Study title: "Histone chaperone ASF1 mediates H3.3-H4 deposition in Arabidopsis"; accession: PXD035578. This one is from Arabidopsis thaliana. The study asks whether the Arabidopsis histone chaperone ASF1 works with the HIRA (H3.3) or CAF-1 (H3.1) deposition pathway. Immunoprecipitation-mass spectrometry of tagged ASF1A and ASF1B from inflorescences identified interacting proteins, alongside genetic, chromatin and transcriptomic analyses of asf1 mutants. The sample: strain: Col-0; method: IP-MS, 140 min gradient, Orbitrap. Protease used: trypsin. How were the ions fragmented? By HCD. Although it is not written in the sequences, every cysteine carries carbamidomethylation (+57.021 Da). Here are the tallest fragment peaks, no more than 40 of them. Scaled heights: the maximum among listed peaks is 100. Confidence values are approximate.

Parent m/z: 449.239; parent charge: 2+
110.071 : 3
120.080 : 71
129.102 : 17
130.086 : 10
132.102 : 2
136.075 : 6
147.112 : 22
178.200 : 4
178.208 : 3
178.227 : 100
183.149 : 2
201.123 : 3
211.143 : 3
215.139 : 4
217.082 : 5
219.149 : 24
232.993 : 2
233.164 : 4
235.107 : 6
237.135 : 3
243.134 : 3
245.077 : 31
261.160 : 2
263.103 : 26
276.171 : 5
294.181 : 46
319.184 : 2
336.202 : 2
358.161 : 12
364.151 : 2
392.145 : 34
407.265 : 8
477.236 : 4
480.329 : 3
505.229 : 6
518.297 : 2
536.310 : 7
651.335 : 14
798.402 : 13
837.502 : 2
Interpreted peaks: y(1) +K 147.112; y(2) +F 294.181; y(3) +I 407.265; y(4) +E 536.310; y(5) +D 651.335; y(6) +F 798.402; y(1)-H2O 129.102; y(1)-NH3 130.086; y(2)-H2O 276.171; y(4)-H2O 518.297; a(2) 219.149; EI-CO internal 215.139; DE-CO internal 217.082; IF-CO internal 233.164; FD-CO internal 235.107; EI internal 243.134; DE internal 245.077; IF internal 261.160; FD internal 263.103; DEI internal 358.161; FDE internal 392.145; FDEI internal 505.229; imm(F) 120.080
Rank 1: VFDEIFK
Assignment confidence: 99%
Next best: none found
Molecular formula: C44H64N8O12
Bonds covered: 6 of 6
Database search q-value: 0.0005
Measured neutral mass: 896.463 Da
Cleavage: one end was not made by the enzyme
Stretches of unproven order: none